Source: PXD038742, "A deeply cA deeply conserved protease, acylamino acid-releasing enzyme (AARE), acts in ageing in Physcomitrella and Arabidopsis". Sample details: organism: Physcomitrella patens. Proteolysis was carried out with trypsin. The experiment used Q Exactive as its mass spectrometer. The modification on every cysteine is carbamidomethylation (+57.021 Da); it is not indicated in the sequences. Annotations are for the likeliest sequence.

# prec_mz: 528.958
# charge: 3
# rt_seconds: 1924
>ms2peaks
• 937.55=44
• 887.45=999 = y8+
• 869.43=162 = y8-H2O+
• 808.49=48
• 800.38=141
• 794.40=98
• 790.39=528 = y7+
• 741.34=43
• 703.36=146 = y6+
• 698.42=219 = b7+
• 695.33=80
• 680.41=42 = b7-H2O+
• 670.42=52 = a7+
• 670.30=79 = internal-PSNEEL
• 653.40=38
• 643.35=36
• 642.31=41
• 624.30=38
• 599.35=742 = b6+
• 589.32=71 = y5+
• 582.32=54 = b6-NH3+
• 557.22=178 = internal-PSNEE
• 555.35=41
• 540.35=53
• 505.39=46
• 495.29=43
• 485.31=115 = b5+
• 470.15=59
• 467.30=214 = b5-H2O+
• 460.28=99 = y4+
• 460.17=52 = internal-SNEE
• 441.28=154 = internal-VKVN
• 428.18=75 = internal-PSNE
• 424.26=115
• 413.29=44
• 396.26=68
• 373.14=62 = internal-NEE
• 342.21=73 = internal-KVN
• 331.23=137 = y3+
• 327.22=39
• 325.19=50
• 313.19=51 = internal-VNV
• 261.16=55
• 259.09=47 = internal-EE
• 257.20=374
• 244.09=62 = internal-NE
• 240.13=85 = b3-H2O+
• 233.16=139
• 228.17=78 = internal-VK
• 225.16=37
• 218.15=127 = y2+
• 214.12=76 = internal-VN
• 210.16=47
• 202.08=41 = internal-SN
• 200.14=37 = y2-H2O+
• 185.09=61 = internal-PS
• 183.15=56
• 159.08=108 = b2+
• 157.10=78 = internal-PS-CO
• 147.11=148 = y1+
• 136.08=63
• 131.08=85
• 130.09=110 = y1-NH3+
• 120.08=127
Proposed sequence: ASVKVNVPSNEELAK (99%)
PTMs: none | Elemental formula: C68H117N19O24 | Calculated monoisotopic mass: 1583.8519 Da | Explained intensity: 71% | Backbone bonds with an ion: 11 of 14 | From protein: Chlorophyll a-b binding protein, chloroplastic (LOC112278009, A0A2K1ICT3) | Location: 61-75